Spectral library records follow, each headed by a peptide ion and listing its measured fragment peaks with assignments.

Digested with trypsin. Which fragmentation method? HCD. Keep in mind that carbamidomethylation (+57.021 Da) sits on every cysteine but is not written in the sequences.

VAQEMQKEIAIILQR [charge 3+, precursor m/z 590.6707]
  129.102 (56)
  130.065 (59)
  130.086 (21)
  133.086 (20)
  136.076 (52)
  143.118 (40) = a2
  147.112 (34)
  157.133 (100)
  159.091 (21)
  170.059 (14)
  171.113 (27) = b2
  175.119 (41) = y1
  185.128 (50)
  185.165 (30)
  199.180 (12)
  213.159 (10)
  215.139 (17)
  235.144 (12)
  275.171 (11)
  299.171 (10) = b3
  303.177 (11) = y2
  332.193 (25)
  416.261 (40) = y3
  445.277 (21)
  529.344 (42) = y4
  547.308 (11)
  575.037 (12)
  642.430 (31) = y5
  684.903 (46)
  713.466 (47) = y6
  728.420 (53)
  783.934 (12)
  784.438 (19)
  792.938 (51)
  826.554 (19) = y7
  835.968 (12) = y14++
  895.461 (11)
  944.453 (20) = b8
  955.596 (17) = y8
  967.563 (10)
ID confidence: 0.99

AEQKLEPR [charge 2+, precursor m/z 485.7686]
  70.066 (42) = Imm-P
  72.082 (11)
  84.045 (13) = Imm-E-H2O
  84.081 (31) = Imm-K-NH3
  86.097 (19) = Imm-L/I
  101.071 (26) = Imm-Q
  102.055 (8) = Imm-E
  104.053 (35)
  110.072 (24)
  112.087 (6) = Imm-R-NH3
  129.102 (49)
  130.086 (11)
  147.113 (29)
  173.092 (16) = a2
  175.119 (15) = y1
  187.090 (30)
  201.086 (12) = b2
  208.108 (21)
  209.092 (7)
  235.093 (27)
  240.134 (8)
  260.197 (14)
  263.088 (16)
  272.171 (54) = y2
  339.203 (12)
  353.686 (6)
  376.724 (10) = y6-H2O++
  377.219 (10) = y6-NH3++
  401.214 (8) = y3
  447.272 (11)
  467.298 (69)
  468.282 (100) = internal KLEP
  480.231 (9)
  514.297 (18) = y4
  575.327 (15)
  578.270 (8)
  617.287 (7)
  642.395 (13) = y5
  706.366 (25)
  770.454 (8) = y6
ID confidence: 0.99

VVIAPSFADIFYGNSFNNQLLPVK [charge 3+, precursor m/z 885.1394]
  197.128 (11) = internal PV
  199.144 (52) = b2
  246.180 (7) = y2
  267.205 (5)
  270.181 (4)
  284.196 (7) = internal VIA
  312.227 (32) = b3
  314.149 (4) = internal PSF-H2O
  332.160 (5) = internal PSF
  343.233 (100) = y3
  355.269 (4) = a4
  383.264 (12) = b4
  403.197 (8) = internal APSF
  456.316 (22) = y4
  470.232 (4) = internal NNQL
  472.217 (8)
  500.212 (8)
  518.223 (33) = internal PSFAD
  569.402 (6) = y5
  589.259 (8)
  603.313 (4)
  613.296 (4)
  631.307 (11) = internal PSFADI
  702.344 (6)
  778.373 (9)
  811.505 (6) = y7
  900.482 (9) = b9
  925.545 (11) = y8
  941.439 (4)
  971.455 (4)
  1013.568 (6) = b10
  1072.625 (10)
  1159.648 (8) = y10
  1273.689 (6) = y11
  1313.680 (7) = y12-NH3
  1330.708 (18) = y12
  1476.742 (5) = b14-H2O
  1493.768 (12) = y13
  1623.811 (4) = y14-NH3
  1640.841 (9) = y14
ID confidence: 0.99